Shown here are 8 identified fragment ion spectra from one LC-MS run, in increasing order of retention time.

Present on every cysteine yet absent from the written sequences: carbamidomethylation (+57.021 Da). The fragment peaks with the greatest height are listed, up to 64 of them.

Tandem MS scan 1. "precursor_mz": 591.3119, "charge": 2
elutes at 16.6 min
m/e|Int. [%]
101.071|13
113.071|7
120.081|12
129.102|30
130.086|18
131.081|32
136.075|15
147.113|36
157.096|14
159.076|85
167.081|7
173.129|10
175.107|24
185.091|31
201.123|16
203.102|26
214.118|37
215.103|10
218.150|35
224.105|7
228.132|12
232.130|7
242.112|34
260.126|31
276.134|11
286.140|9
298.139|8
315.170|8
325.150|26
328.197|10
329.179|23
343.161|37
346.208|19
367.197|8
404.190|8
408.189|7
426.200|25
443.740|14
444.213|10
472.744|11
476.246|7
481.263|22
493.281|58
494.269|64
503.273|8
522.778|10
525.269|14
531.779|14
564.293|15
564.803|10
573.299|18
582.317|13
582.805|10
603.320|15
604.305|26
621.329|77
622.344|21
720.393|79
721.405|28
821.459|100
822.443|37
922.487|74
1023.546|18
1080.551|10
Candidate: TGTTTVQFQAK
Certainty: 0.99
Ions assigned: 101.071 is imm Q; 120.081 is imm F; 129.102 is y1-H2O; 130.086 is y1-NH3; 131.081 is a2; 147.113 is y1; 159.076 is b2; 175.107 is internal TT-CO; 185.091 is internal TT-H2O; 201.123 is y2-NH3; 203.102 is internal TT; 218.150 is y2; 228.132 is internal VQ; 232.130 is a3; 242.112 is b3-H2O; 260.126 is b3; 276.134 is internal QF; 328.197 is y3-H2O; 329.179 is y3-NH3; 343.161 is b4-H2O; 346.208 is y3; 404.190 is internal QFQ; 444.213 is b5-H2O; 476.246 is y4-NH3; 493.281 is y4; 503.273 is y9-H2O^2; 531.779 is y10-H2O^2; 582.317 is precursor-H2O^2; 582.805 is precursor-NH3^2; 604.305 is y5-NH3; 621.329 is y5; 720.393 is y6; 821.459 is y7; 922.487 is y8; 1023.546 is y9; 1080.551 is y10

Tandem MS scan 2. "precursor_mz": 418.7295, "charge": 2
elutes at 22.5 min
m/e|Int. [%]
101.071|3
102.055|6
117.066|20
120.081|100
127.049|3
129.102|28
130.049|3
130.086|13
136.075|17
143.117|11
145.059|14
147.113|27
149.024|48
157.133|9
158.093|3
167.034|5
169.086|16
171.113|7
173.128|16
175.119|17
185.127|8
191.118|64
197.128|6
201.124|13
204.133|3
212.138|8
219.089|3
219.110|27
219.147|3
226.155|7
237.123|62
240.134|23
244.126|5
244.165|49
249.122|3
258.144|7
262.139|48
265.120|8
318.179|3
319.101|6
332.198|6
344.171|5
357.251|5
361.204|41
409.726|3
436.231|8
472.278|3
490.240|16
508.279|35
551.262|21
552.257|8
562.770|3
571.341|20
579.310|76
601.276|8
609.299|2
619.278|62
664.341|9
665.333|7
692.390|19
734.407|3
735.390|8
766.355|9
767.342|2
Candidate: GSIAFVDK
Certainty: 0.99
Ions assigned: 117.066 is a2; 120.081 is imm F; 127.049 is b2-H2O; 129.102 is y1-H2O; 130.086 is y1-NH3; 145.059 is b2; 147.113 is y1; 240.134 is b3-H2O; 244.126 is y2-H2O; 258.144 is b3; 262.139 is y2; 318.179 is internal AFV; 332.198 is internal IAF; 361.204 is y3; 409.726 is precursor-H2O^2; 508.279 is y4; 579.310 is y5; 692.390 is y6

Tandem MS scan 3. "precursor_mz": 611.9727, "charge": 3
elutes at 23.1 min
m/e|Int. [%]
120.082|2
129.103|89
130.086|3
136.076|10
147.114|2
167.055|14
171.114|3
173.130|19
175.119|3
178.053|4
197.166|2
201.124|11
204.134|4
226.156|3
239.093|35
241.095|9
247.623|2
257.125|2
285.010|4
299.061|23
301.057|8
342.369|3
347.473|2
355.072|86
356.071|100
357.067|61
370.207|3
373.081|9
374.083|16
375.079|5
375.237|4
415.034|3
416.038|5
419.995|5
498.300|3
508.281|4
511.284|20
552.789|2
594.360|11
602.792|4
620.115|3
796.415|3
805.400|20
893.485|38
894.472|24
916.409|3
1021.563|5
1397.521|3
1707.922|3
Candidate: KPVQSM(ox)NDIDDSIISR
Certainty: 0.90
Ions assigned: 175.119 is y1; 226.156 is b2; 375.237 is y3; 805.400 is y7; 916.409 is b8

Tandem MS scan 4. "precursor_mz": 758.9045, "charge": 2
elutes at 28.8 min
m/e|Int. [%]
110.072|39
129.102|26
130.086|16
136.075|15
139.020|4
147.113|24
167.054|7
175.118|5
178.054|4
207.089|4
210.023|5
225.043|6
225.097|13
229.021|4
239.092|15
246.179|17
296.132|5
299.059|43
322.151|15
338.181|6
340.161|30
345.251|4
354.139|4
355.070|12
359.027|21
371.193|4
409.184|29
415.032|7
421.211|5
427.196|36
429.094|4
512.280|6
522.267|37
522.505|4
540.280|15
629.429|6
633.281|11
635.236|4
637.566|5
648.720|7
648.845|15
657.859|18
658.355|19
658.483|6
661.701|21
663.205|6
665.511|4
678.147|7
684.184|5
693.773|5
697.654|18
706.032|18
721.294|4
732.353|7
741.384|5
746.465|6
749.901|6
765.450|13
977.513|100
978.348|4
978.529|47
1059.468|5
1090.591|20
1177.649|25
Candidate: TTHSIPDSYGIVVK
Certainty: 0.99
Ions assigned: 110.072 is imm H; 129.102 is y1-H2O; 130.086 is y1-NH3; 136.075 is imm Y; 147.113 is y1; 207.089 is internal HS-H2O; 225.097 is internal HS; 246.179 is y2; 322.151 is b3-H2O; 338.181 is internal HSI; 340.161 is b3; 345.251 is y3; 409.184 is b4-H2O; 427.196 is b4; 512.280 is a5; 522.267 is b5-H2O; 540.280 is b5; 648.845 is y12-H2O^2; 657.859 is y12^2; 658.355 is y12^2+i; 749.901 is precursor-H2O^2; 765.450 is y7; 977.513 is y9; 1059.468 is b10; 1177.649 is y11

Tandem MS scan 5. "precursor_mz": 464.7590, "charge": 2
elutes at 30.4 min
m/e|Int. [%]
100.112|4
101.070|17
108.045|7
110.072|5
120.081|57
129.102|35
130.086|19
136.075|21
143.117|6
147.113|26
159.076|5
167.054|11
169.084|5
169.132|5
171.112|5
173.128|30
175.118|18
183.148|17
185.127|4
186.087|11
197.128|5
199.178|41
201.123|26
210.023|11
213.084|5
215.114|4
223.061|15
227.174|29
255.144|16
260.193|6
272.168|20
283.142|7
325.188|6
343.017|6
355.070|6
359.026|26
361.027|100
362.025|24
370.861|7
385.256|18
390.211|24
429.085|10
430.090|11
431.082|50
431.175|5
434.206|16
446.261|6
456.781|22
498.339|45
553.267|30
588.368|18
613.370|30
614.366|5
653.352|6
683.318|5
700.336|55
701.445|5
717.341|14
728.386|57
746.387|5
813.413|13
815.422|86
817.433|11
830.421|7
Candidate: LSDDLLPR
Certainty: 0.99
Ions assigned: 173.128 is a2; 175.118 is y1; 201.123 is b2; 255.144 is y2-NH3; 272.168 is y2; 385.256 is y3; 431.175 is b4; 498.339 is y4; 613.370 is y5; 728.386 is y6; 815.422 is y7

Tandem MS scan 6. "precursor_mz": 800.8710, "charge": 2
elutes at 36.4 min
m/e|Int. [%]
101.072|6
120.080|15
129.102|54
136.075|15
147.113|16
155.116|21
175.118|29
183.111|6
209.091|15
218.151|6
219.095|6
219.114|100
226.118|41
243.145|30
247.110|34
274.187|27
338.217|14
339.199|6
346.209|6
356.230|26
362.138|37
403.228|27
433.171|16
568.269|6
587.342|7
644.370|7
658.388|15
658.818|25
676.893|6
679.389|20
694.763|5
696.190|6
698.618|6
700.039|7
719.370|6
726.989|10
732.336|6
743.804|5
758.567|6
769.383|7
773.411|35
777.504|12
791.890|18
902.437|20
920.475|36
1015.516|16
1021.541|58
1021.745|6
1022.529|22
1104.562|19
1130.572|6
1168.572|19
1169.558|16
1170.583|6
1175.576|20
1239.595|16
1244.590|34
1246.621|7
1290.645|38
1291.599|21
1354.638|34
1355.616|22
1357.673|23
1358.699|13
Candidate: M(ox)VDAM(ox)TFEQIEVR
Certainty: 0.99
Ions assigned: 101.072 is imm Q; 120.080 is imm F; 175.118 is y1; 183.111 is b2-CH4SO; 219.114 is a2; 247.110 is b2; 274.187 is y2; 362.138 is b3; 403.228 is y3; 433.171 is b4; 644.370 is y5; 773.411 is y6; 920.475 is y7; 1021.541 is y8; 1104.562 is y9-CH4SO; 1168.572 is y9; 1239.595 is y10; 1354.638 is y11
Another precursor seems to contribute: NKLNDLEDALQQAK [z=2] - 147.113 is y1; 218.151 is y2; 243.145 is b2; 346.209 is y3; 356.230 is b3; 658.388 is y6; 1130.572 is y10

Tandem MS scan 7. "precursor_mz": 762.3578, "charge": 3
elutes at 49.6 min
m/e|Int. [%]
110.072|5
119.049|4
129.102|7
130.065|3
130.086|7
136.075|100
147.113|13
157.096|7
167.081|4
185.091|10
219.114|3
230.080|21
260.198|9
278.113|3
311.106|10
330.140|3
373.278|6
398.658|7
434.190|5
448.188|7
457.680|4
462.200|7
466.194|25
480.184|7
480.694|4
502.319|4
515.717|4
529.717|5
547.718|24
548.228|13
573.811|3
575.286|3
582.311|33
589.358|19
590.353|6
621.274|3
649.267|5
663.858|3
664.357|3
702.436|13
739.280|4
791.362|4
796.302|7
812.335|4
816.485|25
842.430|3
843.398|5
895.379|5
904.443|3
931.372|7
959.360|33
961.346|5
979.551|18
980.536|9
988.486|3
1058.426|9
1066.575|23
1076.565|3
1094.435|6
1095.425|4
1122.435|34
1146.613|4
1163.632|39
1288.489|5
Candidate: YM(ox)YQHGYYPSYNLSELLK
Certainty: 0.99
Ions assigned: 110.072 is imm H; 129.102 is y1-H2O; 130.086 is y1-NH3; 136.075 is imm Y; 147.113 is y1; 157.096 is internal PS-CO; 167.081 is internal PS-H2O; 185.091 is internal PS; 260.198 is y2; 278.113 is internal YN; 311.106 is b2; 373.278 is y3; 398.658 is b6^2; 462.200 is internal PSYN; 480.184 is b7^2; 502.319 is y4; 573.811 is y10-NH3^2; 575.286 is internal PSYNL; 582.311 is y10^2; 589.358 is y5; 663.858 is y11^2; 664.357 is y11^2+i; 702.436 is y6; 739.280 is b5; 796.302 is b6; 816.485 is y7; 842.430 is y14^2; 895.379 is b7-CH4SO; 931.372 is a7; 959.360 is b7; 979.551 is y8; 1066.575 is y9; 1094.435 is a8; 1122.435 is b8; 1146.613 is y10-NH3; 1163.632 is y10; 1288.489 is b10-H2O

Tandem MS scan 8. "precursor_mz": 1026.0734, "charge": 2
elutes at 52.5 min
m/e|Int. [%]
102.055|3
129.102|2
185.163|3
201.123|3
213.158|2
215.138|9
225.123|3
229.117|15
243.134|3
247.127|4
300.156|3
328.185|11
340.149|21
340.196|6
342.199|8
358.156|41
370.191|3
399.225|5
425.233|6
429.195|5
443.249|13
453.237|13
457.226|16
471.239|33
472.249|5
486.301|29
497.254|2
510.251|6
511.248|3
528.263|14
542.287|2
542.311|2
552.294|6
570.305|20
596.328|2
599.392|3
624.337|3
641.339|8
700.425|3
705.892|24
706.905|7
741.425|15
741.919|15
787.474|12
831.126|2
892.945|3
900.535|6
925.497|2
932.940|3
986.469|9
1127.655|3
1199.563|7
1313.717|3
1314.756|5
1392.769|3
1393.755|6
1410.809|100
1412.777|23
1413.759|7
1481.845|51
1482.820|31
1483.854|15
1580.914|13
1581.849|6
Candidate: EIDLVAPGENILSTLPNKK
Certainty: 0.99
Ions assigned: 102.055 is a1; 129.102 is y1-H2O; 185.163 is internal LV-CO; 201.123 is internal LS; 213.158 is internal LV; 215.138 is a2; 225.123 is b2-H2O; 229.117 is internal ID; 243.134 is b2; 328.185 is internal DLV; 340.149 is b3-H2O; 340.196 is internal PNK; 342.199 is internal IDL; 358.156 is b3; 443.249 is a4; 453.237 is b4-H2O; 471.239 is b4; 486.301 is y4; 511.248 is internal PGENI; 542.311 is a5; 552.294 is b5-H2O; 570.305 is b5; 599.392 is y5; 641.339 is b6; 700.425 is y6; 705.892 is y13^2; 741.425 is y14^2; 787.474 is y7; 900.535 is y8; 1127.655 is y10; 1313.717 is y12; 1392.769 is y13-H2O; 1393.755 is y13-NH3; 1410.809 is y13; 1481.845 is y14; 1580.914 is y15

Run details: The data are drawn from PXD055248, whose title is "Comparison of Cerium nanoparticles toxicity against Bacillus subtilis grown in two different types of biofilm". In terms of species, the sample is from Bacillus subtilis. Experimental condition: strain: NCIB3610. Proteolysis: trypsin. These spectra were measured on Q Exactive.